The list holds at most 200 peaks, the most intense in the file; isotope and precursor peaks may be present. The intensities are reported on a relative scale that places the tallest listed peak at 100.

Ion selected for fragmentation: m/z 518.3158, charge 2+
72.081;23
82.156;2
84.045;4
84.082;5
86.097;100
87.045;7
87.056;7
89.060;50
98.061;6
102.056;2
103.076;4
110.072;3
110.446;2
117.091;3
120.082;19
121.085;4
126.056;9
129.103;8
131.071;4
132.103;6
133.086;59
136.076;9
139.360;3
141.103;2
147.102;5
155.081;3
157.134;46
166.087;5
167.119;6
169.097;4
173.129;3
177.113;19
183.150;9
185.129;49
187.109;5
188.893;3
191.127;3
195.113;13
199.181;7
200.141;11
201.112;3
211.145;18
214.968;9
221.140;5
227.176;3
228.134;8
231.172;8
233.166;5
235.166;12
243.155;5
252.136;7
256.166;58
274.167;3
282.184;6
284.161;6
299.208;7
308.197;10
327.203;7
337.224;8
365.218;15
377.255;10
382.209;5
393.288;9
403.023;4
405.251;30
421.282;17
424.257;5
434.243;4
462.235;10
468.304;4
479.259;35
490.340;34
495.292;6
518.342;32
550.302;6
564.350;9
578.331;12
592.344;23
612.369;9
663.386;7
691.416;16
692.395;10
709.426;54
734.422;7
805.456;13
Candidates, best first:
1) ALAAPPGINLV | 99%
Mods: none
Theoretical neutral mass: 1034.6124 Da
Mass error: +4.5 ppm
Share of listed intensity explained: 47%
Bond coverage: 7 of 10
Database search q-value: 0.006
Taxon: Homo sapiens
What each peak is: imm(V) (72.081), imm(L/I) (86.097), imm(N) (87.056), a2 (157.134), b2-H2O (167.119), b2 (185.129), y2 (231.172), int. PPG (252.136), b3 (256.166), a4 (299.208), b4 (327.203), int. PPGI (365.218), int. PGIN (382.209), b5 (424.257), int. PPGIN (479.259), int. PGINL (495.292), b7 (578.331), int. PPGINL (592.344), y6 (612.369), b8 (691.416), y7-NH3 (692.395), y7 (709.426), b9 (805.456)

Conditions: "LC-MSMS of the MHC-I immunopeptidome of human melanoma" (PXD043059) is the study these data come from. organism=Homo sapiens. Sample details: extract: MHC class I immunoprecipitated peptides. Proteolytic digestion was not part of the sample preparation. Instrument = orbitrap.